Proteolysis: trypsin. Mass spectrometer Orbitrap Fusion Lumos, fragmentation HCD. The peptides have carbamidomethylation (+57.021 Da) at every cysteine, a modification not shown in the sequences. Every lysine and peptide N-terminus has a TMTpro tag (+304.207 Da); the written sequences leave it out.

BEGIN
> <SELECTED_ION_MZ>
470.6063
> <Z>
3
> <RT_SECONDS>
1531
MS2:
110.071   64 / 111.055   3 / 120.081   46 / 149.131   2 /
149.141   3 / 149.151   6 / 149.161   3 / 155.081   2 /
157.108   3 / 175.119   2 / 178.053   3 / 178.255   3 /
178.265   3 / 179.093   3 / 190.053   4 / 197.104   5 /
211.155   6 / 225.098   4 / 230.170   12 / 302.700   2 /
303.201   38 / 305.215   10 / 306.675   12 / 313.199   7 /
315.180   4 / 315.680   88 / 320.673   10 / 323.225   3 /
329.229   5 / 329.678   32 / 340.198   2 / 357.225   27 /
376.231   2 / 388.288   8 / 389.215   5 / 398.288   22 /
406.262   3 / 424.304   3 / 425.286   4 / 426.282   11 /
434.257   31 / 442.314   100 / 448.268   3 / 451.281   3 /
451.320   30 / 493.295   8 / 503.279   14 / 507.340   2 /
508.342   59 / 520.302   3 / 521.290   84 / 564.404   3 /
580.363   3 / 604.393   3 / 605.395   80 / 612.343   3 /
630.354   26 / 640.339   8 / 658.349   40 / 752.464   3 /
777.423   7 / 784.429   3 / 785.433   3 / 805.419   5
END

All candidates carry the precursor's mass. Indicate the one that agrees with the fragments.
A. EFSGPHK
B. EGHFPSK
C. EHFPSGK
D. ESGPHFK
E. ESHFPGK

E

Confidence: 0.99
Fragment annotation: {"b2": 521.290, "y3": 605.395, "imm H": 110.071, "y2": 508.342, "imm F": 120.081, "b3": 658.349, "y3++": 303.201, "b3++": 329.678, "b1": 434.257, "y1": 451.320, "a3": 630.354, "b2-H2O": 503.279, "cleaved tag": 305.215, "b3-H2O++": 320.673, "a2": 493.295, "b3-H2O": 640.339, "a4": 777.423, "int SH-CO": 197.104, "b4": 805.419, "int SH": 225.098, "y4": 752.464, "a1": 406.262, "int PG": 155.081}